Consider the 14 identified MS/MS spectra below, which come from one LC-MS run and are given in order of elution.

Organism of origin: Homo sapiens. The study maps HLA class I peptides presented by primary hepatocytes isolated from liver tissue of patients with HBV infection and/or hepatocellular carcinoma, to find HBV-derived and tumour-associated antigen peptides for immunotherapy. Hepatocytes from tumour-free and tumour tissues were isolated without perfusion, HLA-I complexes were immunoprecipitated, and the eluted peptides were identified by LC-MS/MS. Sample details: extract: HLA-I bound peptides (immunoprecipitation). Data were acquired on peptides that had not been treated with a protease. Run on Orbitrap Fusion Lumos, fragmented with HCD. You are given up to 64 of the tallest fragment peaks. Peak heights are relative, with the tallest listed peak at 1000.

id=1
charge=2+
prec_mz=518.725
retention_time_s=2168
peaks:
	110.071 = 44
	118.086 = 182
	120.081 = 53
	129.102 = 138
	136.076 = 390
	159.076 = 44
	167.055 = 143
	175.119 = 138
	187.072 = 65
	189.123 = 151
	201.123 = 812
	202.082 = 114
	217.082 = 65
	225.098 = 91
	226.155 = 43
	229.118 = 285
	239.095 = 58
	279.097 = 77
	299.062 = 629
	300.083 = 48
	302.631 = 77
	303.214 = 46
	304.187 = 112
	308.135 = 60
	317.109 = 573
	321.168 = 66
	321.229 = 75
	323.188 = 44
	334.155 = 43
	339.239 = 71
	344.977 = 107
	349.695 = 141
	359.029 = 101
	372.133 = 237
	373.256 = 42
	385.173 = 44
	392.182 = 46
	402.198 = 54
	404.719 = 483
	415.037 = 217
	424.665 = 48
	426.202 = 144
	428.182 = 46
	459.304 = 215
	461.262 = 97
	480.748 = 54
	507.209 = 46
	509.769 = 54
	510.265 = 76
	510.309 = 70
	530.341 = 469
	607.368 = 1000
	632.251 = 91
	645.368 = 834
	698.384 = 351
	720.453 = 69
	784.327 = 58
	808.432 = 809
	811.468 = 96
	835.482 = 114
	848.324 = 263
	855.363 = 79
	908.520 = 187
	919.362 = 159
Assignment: SHM[+15.9949]PYTDAV (0.90)
PTMs: oxidation on M3
Chemical formula: C44H65N11O16S
Interpreted peaks:
- Imm-H, 110.071
- y1, 118.086
- Imm-Y, 136.076
- y2, 189.123
- b2, 225.098
- b3-CH4SO, 308.135
- b3, 372.133
- b7++, 424.665
- b5, 632.251
- b7-CH4SO, 784.327
- b7, 848.324
- b8-CH4SO, 855.363
- b8, 919.362
Likely co-fragmented peptide: DLYDAGVKR (2+), giving y1 175.119, b2 229.118, y2 303.214, b3 392.182, y4 459.304, b4 507.209, y5 530.341, y6 645.368, y7 808.432

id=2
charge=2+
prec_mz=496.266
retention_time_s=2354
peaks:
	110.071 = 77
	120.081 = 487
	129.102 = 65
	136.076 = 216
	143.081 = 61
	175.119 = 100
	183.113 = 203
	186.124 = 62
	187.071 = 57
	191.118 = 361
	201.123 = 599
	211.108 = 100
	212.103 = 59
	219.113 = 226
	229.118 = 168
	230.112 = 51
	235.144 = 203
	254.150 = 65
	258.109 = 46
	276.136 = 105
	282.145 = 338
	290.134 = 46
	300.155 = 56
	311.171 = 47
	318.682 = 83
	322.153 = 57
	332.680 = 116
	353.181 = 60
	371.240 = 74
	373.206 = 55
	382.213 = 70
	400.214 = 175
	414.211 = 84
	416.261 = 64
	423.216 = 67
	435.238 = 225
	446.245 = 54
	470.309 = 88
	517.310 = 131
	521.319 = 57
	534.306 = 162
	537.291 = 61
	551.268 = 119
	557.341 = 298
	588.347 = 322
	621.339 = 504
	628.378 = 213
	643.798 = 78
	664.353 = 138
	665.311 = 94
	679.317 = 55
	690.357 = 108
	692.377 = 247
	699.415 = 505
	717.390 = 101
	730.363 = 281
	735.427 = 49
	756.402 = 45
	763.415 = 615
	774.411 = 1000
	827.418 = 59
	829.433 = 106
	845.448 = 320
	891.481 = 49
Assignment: EVAASVIM[+15.9949]R (0.99)
PTMs: oxidation on M8
Chemical formula: C41H74N12O14S
Species: Homo sapiens
Interpreted peaks:
- y1, 175.119
- a2, 201.123
- b2-H2O, 211.108
- internal AAS-H2O, 212.103
- b2, 229.118
- internal AAS, 230.112
- b3-H2O, 282.145
- b3, 300.155
- y5++, 311.171
- y2, 322.153
- b4-H2O, 353.181
- y3-CH4SO, 371.240
- y7-H2O++, 373.206
- y7++, 382.213
- y3, 435.238
- y4-CH4SO, 470.309
- y4, 534.306
- y5-CH4SO, 557.341
- y5, 621.339
- y6-CH4SO, 628.378
- y6, 692.377
- y7-CH4SO, 699.415
- y7, 763.415
- y8-NH3, 845.448

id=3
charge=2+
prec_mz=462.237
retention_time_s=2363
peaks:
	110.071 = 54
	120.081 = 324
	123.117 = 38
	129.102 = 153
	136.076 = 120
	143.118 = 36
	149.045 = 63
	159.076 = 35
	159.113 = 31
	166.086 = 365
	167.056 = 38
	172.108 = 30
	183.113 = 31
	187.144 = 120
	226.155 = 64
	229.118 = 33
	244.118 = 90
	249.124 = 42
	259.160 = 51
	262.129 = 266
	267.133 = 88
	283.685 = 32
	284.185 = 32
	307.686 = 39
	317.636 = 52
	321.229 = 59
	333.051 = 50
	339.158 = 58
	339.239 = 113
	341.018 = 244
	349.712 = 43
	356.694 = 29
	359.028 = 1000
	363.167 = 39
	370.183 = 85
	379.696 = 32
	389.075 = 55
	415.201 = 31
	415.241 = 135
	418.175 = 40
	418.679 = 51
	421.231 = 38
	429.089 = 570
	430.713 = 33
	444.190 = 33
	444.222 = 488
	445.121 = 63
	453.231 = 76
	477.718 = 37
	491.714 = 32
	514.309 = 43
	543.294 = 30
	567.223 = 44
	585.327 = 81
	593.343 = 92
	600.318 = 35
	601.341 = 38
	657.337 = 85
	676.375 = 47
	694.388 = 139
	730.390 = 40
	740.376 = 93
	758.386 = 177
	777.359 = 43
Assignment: KPIGM[+15.9949]GGTF (0.99)
PTMs: oxidation on M5
Chemical formula: C41H66N10O12S
Species: Homo sapiens
Interpreted peaks:
- Imm-F, 120.081
- y1, 166.086
- b2, 226.155
- y2-H2O, 249.124
- y2, 267.133
- b3-H2O, 321.229
- b3, 339.239
- y4-H2O, 363.167
- b8++, 379.696
- internal PIGM[+15.9949], 415.201
- parent-H2O++, 453.231
- b5, 543.294
- y6-H2O, 567.223
- b7-CH4SO, 593.343
- b6, 600.318
- b7, 657.337
- b8-CH4SO, 694.388
- a8, 730.390
- b8-H2O, 740.376
- b8, 758.386
- y8-H2O, 777.359

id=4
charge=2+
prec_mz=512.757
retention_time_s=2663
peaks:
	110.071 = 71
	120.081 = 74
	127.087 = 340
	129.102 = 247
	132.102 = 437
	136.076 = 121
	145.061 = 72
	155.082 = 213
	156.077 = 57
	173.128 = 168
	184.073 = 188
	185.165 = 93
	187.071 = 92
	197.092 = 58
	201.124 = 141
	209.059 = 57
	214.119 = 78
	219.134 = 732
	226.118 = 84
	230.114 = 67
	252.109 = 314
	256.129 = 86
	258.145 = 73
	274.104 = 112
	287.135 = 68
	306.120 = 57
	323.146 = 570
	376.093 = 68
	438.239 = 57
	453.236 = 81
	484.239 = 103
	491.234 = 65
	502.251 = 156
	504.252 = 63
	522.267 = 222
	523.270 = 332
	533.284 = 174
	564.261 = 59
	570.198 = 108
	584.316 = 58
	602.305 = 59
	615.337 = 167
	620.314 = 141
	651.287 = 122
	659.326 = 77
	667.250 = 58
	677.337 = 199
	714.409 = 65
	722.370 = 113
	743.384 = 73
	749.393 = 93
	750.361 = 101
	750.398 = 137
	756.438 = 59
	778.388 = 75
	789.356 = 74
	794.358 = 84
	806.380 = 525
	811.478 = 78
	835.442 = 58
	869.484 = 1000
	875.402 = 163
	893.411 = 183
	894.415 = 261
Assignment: NHAPLSGESL (0.99)
PTMs: none
Chemical formula: C43H69N13O16
Species: Homo sapiens
Interpreted peaks:
- Imm-H, 110.071
- y1, 132.102
- y2-H2O, 201.124
- y2, 219.134
- b2, 252.109
- internal LSG, 258.145
- internal SGE, 274.104
- b3-NH3, 306.120
- b3, 323.146
- internal PLSGE, 484.239
- b5, 533.284
- b6-H2O, 602.305
- b6, 620.314
- b7-H2O, 659.326
- b7, 677.337
- a8, 778.388
- b8-NH3, 789.356
- b8, 806.380
- b9-H2O, 875.402
- b9, 893.411

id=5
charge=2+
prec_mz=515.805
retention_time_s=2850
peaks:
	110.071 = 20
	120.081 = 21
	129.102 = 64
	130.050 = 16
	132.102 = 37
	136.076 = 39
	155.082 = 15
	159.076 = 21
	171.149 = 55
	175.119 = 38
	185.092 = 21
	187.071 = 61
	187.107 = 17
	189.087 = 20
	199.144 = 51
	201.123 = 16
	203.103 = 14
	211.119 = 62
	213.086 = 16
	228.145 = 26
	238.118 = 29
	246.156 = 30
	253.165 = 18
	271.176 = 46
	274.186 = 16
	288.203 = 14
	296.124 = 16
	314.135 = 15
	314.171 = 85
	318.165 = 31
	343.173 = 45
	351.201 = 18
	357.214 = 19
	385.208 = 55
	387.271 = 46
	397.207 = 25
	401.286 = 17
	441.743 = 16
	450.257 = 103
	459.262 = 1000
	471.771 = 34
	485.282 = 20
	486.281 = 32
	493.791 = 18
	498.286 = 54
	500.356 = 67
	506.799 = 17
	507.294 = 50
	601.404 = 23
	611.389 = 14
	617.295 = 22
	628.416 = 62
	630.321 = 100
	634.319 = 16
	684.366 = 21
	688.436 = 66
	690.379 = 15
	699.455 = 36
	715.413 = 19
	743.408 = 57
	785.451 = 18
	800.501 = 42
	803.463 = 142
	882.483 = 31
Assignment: ARDSTVLRL (0.99)
PTMs: none
Chemical formula: C43H79N15O14
Species: Homo sapiens
Interpreted peaks:
- y1, 132.102
- b2-NH3, 211.119
- b2, 228.145
- y2-NH3, 271.176
- y2, 288.203
- b3, 343.173
- y3, 401.286
- b8-NH3++, 441.743
- b8++, 450.257
- y8-NH3++, 471.771
- y4, 500.356
- parent-H2O++, 506.799
- parent-NH3++, 507.294
- y5, 601.404
- b6, 630.321
- y6, 688.436
- a7, 715.413
- b7, 743.408
- y7-H2O, 785.451
- y7, 803.463
- b8-NH3, 882.483
Likely co-fragmented peptide: ETTAQILVR (2+), giving y1 175.119, y2 274.186, y3 387.271, y5 628.416, y6 699.455, y7 800.501

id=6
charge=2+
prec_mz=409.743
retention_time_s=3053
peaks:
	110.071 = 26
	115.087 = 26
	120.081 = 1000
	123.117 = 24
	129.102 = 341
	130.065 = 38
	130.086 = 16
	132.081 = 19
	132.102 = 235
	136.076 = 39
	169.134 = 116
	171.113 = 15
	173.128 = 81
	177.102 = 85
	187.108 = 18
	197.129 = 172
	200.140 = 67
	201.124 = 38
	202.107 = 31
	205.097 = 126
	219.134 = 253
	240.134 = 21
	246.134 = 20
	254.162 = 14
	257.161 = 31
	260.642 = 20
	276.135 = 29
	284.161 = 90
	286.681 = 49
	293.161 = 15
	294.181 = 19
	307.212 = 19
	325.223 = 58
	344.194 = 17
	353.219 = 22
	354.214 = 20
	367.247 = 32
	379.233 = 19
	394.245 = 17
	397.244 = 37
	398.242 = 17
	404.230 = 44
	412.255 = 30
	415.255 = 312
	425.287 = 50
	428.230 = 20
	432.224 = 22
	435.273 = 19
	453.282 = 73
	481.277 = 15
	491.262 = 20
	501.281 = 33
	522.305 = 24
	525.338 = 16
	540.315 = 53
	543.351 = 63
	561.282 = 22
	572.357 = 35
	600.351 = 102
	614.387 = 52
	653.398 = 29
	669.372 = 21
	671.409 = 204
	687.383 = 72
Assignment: FGAKPVSL (0.99)
PTMs: none
Chemical formula: C39H63N9O10
Species: Homo sapiens
Interpreted peaks:
- Imm-F, 120.081
- y1, 132.102
- internal PV-CO, 169.134
- a2, 177.102
- internal VS, 187.108
- internal PV, 197.129
- internal AK, 200.140
- y2-H2O, 201.124
- b2, 205.097
- y2, 219.134
- internal GAK, 257.161
- b3, 276.135
- internal PVS, 284.161
- internal KPV, 325.223
- b7++, 344.194
- internal GAKP, 354.214
- y4-H2O, 397.244
- b4, 404.230
- internal KPVS, 412.255
- y4, 415.255
- b5, 501.281
- y5-H2O, 525.338
- y5, 543.351
- a6, 572.357
- b6, 600.351
- y6, 614.387
- y7-H2O, 653.398
- b7-H2O, 669.372
- y7, 671.409
- b7, 687.383

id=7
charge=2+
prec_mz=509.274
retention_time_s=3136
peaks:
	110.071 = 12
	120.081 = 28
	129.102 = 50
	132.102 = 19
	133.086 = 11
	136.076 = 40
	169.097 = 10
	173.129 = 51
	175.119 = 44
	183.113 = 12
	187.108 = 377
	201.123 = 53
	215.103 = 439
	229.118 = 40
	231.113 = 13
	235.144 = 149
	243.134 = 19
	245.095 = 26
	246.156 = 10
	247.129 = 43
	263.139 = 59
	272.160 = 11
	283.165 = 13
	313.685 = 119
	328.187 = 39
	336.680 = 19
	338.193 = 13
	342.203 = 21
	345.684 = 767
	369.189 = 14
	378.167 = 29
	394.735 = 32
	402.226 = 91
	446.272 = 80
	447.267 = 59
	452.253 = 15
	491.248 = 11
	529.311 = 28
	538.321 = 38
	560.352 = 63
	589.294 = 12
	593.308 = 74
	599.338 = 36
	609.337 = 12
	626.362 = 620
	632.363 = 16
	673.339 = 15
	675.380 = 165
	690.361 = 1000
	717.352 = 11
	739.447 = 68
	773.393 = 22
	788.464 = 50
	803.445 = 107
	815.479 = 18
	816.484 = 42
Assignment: DVIPM[+15.9949]SLAR (0.99)
PTMs: oxidation on M5
Chemical formula: C43H76N12O14S
Interpreted peaks:
- internal SL-CO, 173.129
- y1, 175.119
- internal SL-H2O, 183.113
- a2, 187.108
- internal SL, 201.123
- b2, 215.103
- internal PM[+15.9949], 245.095
- y2, 246.156
- internal SLA, 272.160
- y6-CH4SO++, 313.685
- b3, 328.187
- y6-H2O++, 336.680
- y6++, 345.684
- y7++, 402.226
- y4, 446.272
- y5-CH4SO, 529.311
- y5, 593.308
- y6-CH4SO, 626.362
- y6-NH3, 673.339
- y6, 690.361
- y7-CH4SO, 739.447
- y7, 803.445

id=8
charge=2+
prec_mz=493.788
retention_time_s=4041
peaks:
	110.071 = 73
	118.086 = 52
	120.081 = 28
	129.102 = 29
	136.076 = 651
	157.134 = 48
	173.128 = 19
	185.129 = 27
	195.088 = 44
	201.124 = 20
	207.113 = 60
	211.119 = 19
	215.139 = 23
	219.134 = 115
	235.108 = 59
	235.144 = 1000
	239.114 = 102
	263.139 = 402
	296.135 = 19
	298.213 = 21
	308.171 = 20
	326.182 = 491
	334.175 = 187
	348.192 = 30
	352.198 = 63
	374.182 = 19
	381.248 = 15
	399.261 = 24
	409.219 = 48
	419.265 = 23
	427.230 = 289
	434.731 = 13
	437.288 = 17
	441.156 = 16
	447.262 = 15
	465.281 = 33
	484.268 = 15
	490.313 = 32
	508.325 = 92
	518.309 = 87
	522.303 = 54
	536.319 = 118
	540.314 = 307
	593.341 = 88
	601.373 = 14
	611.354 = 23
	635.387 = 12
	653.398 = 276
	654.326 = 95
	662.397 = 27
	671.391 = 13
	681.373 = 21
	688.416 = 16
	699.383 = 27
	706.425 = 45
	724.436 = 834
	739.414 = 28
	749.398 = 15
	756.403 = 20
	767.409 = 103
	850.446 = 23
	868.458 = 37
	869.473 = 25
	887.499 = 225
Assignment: VYAILTHGI (0.99)
PTMs: none
Chemical formula: C47H75N11O12
Interpreted peaks:
- Imm-H, 110.071
- Imm-Y, 136.076
- internal AI-CO, 157.134
- internal AI, 185.129
- internal HG, 195.088
- internal YA-CO, 207.113
- internal TH-CO, 211.119
- internal LT, 215.139
- internal YA, 235.108
- a2, 235.144
- internal TH, 239.114
- b2, 263.139
- internal THG, 296.135
- internal AIL, 298.213
- y3-H2O, 308.171
- y3, 326.182
- b3, 334.175
- internal YAI, 348.192
- internal LTH, 352.198
- internal AILT, 399.261
- y4-H2O, 409.219
- a4, 419.265
- y4, 427.230
- b4, 447.262
- internal ILTH, 465.281
- y5-H2O, 522.303
- y5, 540.314
- y6-H2O, 635.387
- y6, 653.398
- y7-H2O, 706.425
- y7, 724.436
- y8, 887.499

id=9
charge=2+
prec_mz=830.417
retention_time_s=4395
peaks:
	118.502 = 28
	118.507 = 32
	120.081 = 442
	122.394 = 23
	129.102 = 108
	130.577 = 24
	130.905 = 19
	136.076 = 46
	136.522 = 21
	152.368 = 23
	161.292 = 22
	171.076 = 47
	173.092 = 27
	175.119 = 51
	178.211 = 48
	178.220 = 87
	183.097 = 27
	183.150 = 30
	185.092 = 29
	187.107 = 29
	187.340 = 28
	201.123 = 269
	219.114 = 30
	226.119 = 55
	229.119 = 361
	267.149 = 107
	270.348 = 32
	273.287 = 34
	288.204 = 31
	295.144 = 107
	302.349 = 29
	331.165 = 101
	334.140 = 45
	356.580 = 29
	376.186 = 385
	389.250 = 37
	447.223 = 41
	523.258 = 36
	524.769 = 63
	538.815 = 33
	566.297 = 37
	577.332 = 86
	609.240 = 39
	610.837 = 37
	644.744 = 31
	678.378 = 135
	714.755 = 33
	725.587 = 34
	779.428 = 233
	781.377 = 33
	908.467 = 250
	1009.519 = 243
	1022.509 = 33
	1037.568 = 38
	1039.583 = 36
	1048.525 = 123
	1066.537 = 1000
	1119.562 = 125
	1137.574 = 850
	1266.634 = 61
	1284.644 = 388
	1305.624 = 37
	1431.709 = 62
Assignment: DLFFAGTETTSTTLR (0.99)
PTMs: none
Chemical formula: C73H114N18O26
Interpreted peaks:
- Imm-F, 120.081
- y1, 175.119
- a2, 201.123
- internal FA, 219.114
- b2, 229.119
- internal FF-CO, 267.149
- y2, 288.204
- internal FF, 295.144
- b3, 376.186
- y3, 389.250
- b4, 523.258
- y10-H2O++, 524.769
- y5, 577.332
- y6, 678.378
- y7, 779.428
- y8, 908.467
- y9, 1009.519
- y10-H2O, 1048.525
- y10, 1066.537
- y11-H2O, 1119.562
- y11, 1137.574
- y12-H2O, 1266.634
- y12, 1284.644
- y13, 1431.709

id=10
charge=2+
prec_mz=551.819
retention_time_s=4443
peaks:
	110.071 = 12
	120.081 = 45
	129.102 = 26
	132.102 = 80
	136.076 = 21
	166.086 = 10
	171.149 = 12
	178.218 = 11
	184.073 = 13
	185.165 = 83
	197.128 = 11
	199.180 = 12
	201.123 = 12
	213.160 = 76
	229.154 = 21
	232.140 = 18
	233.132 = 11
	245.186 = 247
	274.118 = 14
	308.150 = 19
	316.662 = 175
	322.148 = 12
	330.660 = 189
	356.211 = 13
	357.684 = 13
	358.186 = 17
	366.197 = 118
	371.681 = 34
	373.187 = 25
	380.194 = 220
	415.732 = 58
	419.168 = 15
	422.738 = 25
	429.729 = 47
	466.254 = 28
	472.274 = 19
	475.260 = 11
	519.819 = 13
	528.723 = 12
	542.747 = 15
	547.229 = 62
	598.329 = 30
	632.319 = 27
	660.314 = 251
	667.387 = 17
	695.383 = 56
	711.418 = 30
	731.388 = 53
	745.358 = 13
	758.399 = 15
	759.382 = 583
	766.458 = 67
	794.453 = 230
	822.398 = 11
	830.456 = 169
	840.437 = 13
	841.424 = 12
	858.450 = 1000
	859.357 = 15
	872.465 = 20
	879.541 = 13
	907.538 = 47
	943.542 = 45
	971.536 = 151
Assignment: DRM[+15.9949]QIVVIL (0.99)
PTMs: oxidation on M3
Chemical formula: C48H87N13O14S
Species: Homo sapiens
Interpreted peaks:
- y1, 132.102
- internal IV-CO, 185.165
- internal IV, 213.160
- y2, 245.186
- b4++, 274.118
- b5-NH3++, 322.148
- b5++, 330.660
- b6-NH3++, 371.681
- b6++, 380.194
- b3, 419.168
- b7++, 429.729
- parent-CH4SO++, 519.819
- b4, 547.229
- a5, 632.319
- b5, 660.314
- b6-CH4SO, 695.383
- a6, 731.388
- b6, 759.382
- b7-CH4SO, 794.453
- a7, 830.456
- b7-H2O, 840.437
- b7-NH3, 841.424
- b7, 858.450
- b8-CH4SO, 907.538
- a8, 943.542
- b8, 971.536

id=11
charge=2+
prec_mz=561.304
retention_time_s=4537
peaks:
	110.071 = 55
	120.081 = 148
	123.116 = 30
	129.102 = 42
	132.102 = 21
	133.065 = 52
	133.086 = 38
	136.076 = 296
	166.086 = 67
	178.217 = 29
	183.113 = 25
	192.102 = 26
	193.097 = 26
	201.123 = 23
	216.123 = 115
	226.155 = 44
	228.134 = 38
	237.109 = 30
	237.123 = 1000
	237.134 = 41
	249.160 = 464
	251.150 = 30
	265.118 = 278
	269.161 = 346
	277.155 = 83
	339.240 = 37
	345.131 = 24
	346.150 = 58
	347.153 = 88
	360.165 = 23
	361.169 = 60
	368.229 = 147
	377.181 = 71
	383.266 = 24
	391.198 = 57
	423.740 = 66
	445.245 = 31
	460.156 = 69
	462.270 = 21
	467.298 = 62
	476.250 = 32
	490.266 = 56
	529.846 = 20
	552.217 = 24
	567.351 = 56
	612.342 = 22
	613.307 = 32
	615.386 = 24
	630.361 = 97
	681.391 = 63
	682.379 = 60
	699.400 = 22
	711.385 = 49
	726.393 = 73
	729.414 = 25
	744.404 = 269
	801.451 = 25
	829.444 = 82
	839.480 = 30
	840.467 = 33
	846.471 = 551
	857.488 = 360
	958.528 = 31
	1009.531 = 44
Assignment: TYLNYVVHL (0.99)
PTMs: none
Chemical formula: C54H80N12O14
Species: Homo sapiens
Interpreted peaks:
- Imm-H, 110.071
- y1, 132.102
- Imm-Y, 136.076
- internal LN, 228.134
- a2, 237.123
- internal VH, 237.134
- internal YL-CO, 249.160
- y2-H2O, 251.150
- b2, 265.118
- y2, 269.161
- internal YL, 277.155
- y3, 368.229
- internal NYV, 377.181
- internal YLN, 391.198
- y4, 467.298
- internal NYVV, 476.250
- internal LNYV, 490.266
- y5, 630.361
- y6, 744.404
- y7-NH3, 840.467
- y7, 857.488

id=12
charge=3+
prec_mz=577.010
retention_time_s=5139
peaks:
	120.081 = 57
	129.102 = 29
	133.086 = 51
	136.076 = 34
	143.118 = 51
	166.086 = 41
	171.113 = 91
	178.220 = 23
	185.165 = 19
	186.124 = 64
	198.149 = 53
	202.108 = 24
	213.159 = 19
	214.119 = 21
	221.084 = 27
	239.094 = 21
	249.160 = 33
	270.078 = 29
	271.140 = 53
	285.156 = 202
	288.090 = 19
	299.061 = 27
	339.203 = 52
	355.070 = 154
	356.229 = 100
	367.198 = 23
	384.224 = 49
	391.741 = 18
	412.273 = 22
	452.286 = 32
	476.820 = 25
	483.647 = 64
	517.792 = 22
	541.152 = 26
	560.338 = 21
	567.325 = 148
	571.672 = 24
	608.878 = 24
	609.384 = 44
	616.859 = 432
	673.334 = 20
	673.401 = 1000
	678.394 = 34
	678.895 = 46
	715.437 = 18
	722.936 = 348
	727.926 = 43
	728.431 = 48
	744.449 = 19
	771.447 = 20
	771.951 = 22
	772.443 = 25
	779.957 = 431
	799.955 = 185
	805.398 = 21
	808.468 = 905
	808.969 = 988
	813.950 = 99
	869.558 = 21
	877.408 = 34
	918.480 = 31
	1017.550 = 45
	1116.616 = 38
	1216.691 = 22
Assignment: LGNVLVVVLARRFGSE (0.90)
PTMs: none
Chemical formula: C78H133N23O21
Species: Bos taurus
Interpreted peaks:
- Imm-F, 120.081
- a2, 143.118
- b2, 171.113
- internal VL-CO, 185.165
- internal NV-CO, 186.124
- internal VL, 213.159
- internal NV, 214.119
- internal GNV, 271.140
- b3, 285.156
- a4, 356.229
- b4-NH3, 367.198
- b4, 384.224
- y9++, 517.792
- y10++, 567.325
- y11++, 616.859
- y12++, 673.401
- y13++, 722.936
- y14-NH3++, 771.447
- y14-NH3++ isotope, 771.951
- y14++, 779.957
- y15-NH3++, 799.955
- y7-NH3, 805.398
- y15++, 808.468
- y15++ isotope, 808.969
- y8-NH3, 918.480
- y9-NH3, 1017.550
- y10-NH3, 1116.616

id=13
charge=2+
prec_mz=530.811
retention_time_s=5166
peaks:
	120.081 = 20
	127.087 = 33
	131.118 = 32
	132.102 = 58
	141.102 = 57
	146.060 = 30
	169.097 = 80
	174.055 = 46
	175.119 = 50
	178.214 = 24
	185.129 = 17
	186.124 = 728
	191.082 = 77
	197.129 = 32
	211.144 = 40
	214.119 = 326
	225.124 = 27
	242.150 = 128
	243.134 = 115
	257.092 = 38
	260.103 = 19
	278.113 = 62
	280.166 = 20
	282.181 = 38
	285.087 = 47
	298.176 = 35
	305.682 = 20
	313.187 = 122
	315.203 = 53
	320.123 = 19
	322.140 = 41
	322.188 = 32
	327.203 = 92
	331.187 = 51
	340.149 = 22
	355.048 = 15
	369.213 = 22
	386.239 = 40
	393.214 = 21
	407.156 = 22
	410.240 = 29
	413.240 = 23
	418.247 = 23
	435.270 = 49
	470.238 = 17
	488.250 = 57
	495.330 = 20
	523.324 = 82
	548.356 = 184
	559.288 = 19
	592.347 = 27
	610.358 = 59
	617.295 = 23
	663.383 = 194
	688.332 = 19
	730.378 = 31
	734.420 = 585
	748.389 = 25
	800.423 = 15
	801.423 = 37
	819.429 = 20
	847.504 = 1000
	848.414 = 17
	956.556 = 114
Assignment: NVIADILFR (0.99)
PTMs: none
Chemical formula: C49H81N13O13
Species: Homo sapiens
Interpreted peaks:
- Imm-F, 120.081
- y1, 175.119
- internal IA, 185.129
- a2, 186.124
- b2, 214.119
- y2, 322.188
- b3, 327.203
- internal IADI, 413.240
- y3-NH3, 418.247
- y3, 435.270
- y4, 548.356
- y5, 663.383
- y6, 734.420
- y7, 847.504

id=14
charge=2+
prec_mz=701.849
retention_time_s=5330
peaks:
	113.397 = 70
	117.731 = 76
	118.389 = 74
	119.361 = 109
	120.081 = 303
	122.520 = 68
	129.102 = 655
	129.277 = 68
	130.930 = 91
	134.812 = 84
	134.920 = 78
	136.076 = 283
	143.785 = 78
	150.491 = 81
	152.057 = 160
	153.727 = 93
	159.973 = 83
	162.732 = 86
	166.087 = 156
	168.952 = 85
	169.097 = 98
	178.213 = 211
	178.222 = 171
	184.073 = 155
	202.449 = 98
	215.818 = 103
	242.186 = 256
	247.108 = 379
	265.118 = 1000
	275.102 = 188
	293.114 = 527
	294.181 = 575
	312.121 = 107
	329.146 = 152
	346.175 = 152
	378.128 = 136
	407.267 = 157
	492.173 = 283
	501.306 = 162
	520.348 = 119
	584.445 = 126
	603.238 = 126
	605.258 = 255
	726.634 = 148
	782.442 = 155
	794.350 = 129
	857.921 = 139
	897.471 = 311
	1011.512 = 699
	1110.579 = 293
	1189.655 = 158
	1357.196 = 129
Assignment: EYVNDFDLLKF (0.99)
PTMs: none
Chemical formula: C67H95N13O20
Species: Homo sapiens
Interpreted peaks:
- Imm-F, 120.081
- Imm-Y, 136.076
- y1, 166.087
- internal LK, 242.186
- a2, 265.118
- b2-H2O, 275.102
- b2, 293.114
- y2, 294.181
- internal VND, 329.146
- internal DFD, 378.128
- y3, 407.267
- internal NDFD, 492.173
- y4, 520.348
- b5-H2O, 603.238
- y6, 782.442
- y7, 897.471
- y8, 1011.512
- y9, 1110.579